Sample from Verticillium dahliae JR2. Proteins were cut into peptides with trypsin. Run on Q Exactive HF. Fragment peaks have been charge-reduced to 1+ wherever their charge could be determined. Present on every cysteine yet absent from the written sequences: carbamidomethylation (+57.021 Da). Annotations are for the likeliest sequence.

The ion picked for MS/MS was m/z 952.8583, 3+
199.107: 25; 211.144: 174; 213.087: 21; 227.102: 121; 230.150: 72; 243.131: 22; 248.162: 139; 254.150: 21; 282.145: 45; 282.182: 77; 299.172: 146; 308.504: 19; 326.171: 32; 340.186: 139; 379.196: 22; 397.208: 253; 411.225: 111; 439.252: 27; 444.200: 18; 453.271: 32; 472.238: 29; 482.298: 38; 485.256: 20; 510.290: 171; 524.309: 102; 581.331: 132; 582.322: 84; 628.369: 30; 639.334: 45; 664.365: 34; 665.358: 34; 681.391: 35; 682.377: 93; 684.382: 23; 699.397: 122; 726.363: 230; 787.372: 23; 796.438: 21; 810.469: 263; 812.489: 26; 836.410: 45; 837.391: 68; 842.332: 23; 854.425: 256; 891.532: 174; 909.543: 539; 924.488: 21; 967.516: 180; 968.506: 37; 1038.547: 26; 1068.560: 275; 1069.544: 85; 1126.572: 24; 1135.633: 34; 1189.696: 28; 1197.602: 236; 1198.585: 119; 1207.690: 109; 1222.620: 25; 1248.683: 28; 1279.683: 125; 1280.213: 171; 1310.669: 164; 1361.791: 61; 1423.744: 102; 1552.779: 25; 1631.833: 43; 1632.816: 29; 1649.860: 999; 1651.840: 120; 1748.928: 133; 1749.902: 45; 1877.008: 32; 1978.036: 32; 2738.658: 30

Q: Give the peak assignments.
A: 248.162 -> y2 +TK, 411.225 -> y3 +Y, 524.309 -> y4 +L, 639.334 -> y5 +D, 726.363 -> y6 +S, 854.425 -> y7 +Q, 967.516 -> y8 +I, 1068.560 -> y9 +T, 1197.602 -> y10 +E, 1310.669 -> y11 +L, 1423.744 -> y12 +L, 1649.860 -> y14 +PE, 1748.928 -> y15 +V, 1877.008 -> y16 +K, 1978.036 -> y17 +T, 1279.683 -> y23^2, 299.172 -> b3 +GQI, 1207.690 -> b12, 230.150 -> y2-18, 836.410 -> y7-18, 837.391 -> y7-17, 1631.833 -> y14-18, 1632.816 -> y14-17, 282.145 -> b3-17, 379.196 -> b4-17, 1189.696 -> b12-18, 199.107 -> internal-PE-28, 211.144 -> internal-IP, 227.102 -> internal-PE, 243.131 -> internal-EL, 282.182 -> internal-PIA, 326.171 -> internal-VPE, 340.186 -> internal-PEL, 397.208 -> internal-PIAD, 439.252 -> internal-VPEL, 453.271 -> internal-PELL, 472.238 -> internal-ETIQ, 510.290 -> internal-PIADL, 581.331 -> internal-PIADLA

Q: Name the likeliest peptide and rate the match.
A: GQIPIADLATKVPELLETIQSDLYTK
Confidence: confident, 99%

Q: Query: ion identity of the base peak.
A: The peak at m/z 1649.860 comes from y14, that is, the last 14 residues (PELLETIQSDLYTK), charge 1+.

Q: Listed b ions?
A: b3 and b12.

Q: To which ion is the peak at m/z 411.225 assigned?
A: m/z 411.225, ion y3, the last 3 residues (YTK), charge 1+.

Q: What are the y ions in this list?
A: y2, y3, y4, y5, y6, y7, y8, y9, y10, y11, y12, y14, y15, y16, y17 and y23.